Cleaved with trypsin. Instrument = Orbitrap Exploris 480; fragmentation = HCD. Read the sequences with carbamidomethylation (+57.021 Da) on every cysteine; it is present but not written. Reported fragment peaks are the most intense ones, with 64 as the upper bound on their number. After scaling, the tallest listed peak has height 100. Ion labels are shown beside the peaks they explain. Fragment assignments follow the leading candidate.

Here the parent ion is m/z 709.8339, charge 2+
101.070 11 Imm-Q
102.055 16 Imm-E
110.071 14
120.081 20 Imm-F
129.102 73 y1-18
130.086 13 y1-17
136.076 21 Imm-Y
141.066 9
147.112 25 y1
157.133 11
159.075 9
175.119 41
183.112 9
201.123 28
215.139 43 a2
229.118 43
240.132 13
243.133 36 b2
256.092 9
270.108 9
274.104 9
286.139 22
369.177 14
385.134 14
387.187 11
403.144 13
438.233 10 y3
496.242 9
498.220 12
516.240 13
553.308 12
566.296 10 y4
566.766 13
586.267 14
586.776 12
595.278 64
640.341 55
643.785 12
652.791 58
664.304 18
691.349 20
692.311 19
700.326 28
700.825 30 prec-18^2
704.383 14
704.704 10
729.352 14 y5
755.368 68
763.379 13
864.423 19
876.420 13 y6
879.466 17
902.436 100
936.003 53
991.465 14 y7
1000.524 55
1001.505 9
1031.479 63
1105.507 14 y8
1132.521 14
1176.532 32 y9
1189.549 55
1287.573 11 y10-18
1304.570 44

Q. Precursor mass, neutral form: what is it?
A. Computed: 1417.653 Da. Method: (m/z − 1.00728) × 2.

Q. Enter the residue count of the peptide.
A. Length: 11 residues.

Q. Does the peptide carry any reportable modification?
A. No.

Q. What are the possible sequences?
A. LEANDFYQYQK
Match confidence: high, 99%